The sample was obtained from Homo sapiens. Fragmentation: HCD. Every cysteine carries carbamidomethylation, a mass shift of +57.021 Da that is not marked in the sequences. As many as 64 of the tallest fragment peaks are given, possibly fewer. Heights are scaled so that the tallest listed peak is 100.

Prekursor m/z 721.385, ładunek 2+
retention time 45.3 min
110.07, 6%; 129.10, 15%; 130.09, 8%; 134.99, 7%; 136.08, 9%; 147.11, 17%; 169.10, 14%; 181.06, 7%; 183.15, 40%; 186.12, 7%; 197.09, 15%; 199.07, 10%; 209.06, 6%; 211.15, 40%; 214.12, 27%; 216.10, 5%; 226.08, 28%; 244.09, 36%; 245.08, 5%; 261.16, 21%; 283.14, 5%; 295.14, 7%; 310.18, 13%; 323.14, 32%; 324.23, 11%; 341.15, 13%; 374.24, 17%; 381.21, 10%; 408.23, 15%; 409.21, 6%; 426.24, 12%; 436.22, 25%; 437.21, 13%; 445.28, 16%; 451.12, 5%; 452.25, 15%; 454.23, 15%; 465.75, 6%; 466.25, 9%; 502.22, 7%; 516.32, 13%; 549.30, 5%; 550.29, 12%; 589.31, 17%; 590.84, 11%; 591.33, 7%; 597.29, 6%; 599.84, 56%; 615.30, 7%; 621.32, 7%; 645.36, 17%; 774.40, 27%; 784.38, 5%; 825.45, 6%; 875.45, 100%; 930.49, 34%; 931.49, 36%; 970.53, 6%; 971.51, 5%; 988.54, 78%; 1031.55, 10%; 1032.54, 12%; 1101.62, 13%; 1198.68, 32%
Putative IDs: {"ENPLLTEEAALNK": "secure, 99%"}
Chemical formula: C62H104N16O23
Protein match: Ankyrin repeat and MYND domain-containing protein 2 (ANKMY2, Q8IV38)
Residues: 184-196
Species: Homo sapiens
Precursor neutral mass: 1440.755 Da
Annotated peaks:
y1-H2O	129.10
y1-NH3	130.09
y1	147.11
PL-CO internal	183.15
PL internal	211.15
a2	216.10
b2-H2O	226.08
b2	244.09
y2	261.16
b3-H2O	323.14
PLL internal	324.23
b3	341.15
y3	374.24
a4	426.24
b4-H2O	436.22
b4-NH3	437.21
y4	445.28
b4	454.23
y5	516.32
b5-H2O	549.30
b5-NH3	550.29
y11-H2O^2	590.84
y11-NH3^2	591.33
y11^2	599.84
y6	645.36
y7	774.40
y8	875.45
y9-H2O	970.53
y9-NH3	971.51
y9	988.54
y10	1101.62
y11	1198.68